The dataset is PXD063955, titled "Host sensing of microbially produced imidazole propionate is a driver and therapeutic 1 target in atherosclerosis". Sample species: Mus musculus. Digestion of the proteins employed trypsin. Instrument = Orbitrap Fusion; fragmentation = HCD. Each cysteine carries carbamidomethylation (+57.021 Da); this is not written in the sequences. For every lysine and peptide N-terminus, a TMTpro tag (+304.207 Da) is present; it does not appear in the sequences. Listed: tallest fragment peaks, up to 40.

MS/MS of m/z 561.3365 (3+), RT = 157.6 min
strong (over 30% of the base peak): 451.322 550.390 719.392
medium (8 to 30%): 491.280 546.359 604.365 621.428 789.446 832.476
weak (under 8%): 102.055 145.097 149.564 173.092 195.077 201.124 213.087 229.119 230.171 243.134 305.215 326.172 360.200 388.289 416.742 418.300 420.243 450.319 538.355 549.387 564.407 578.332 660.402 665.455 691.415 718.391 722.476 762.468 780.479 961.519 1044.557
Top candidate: LQNELDTLK
Assignment confidence: near certain, 99%
Modifications: only the fixed ones
Molecular formula: C62[13C]14H130N14[15N]4O23
Backbone bonds with an ion: 8 of 8
Stretches of unproven order: none
Peak labels: 102.055 E immonium | 305.215 tag ion | 418.300 b1 | 451.322 y1 | 546.359 b2 | 564.407 y2 | 660.402 b3 | 665.455 y3 | 762.468 y4-H2O | 780.479 y4 | 789.446 b4